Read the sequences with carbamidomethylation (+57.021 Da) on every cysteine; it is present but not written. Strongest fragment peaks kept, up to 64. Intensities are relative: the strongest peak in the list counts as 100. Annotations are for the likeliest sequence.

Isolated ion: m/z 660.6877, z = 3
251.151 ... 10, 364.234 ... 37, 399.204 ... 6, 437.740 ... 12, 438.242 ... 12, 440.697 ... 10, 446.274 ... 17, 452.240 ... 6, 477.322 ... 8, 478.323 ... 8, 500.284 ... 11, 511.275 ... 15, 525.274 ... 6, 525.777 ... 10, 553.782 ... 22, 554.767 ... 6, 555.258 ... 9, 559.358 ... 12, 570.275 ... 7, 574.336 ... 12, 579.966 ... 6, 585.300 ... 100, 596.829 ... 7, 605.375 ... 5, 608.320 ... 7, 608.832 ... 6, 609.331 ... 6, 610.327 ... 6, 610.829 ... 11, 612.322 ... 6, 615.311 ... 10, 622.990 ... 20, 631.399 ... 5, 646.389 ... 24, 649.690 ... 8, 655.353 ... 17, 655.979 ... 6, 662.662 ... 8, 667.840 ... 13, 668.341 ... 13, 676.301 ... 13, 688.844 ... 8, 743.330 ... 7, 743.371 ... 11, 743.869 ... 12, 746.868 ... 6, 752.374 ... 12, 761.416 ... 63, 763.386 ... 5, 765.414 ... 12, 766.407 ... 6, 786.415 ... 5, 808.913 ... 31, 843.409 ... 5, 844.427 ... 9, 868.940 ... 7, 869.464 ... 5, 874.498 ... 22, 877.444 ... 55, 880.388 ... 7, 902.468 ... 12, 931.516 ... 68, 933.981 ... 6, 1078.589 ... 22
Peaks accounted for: 251.151 (internal LH), 364.234 (b3), 446.274 (y4), 477.322 (b4), 525.274 (b8++), 553.782 (b9++), 559.358 (y5), 585.300 (y15+++), 605.375 (b5), 608.320 (y11++), 610.327 (b10++), 622.990 (y16+++), 646.389 (y6), 667.840 (b11++), 668.341 (b11++ isotope), 743.371 (y13-H2O++), 743.869 (y13-NH3++), 752.374 (y13++), 761.416 (y7), 765.414 (b6), 808.913 (y14++), 868.940 (y15-NH3++), 874.498 (y8), 877.444 (y15++), 902.468 (b7), 931.516 (y9), 933.981 (y16++), 1078.589 (y10)
Interpretation: ILHLQCHFGLDSLSLAR (high)
Modifications: only the fixed ones | Elemental formula: C88H142N26O24S | Precursor mass error: +0.1 ppm | Intensity explained: 68% | Bonds covered: 13 of 16 | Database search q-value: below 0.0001 | Measured neutral mass: 1979.041 Da | Order not shown by the fragments: S14-R17

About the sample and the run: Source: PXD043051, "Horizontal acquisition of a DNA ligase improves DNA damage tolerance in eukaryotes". Organism of origin: Adineta vaga. Sample details: material: whole animal soluble protein extract. enzyme=trypsin. The spectra were recorded on timsTOF Pro.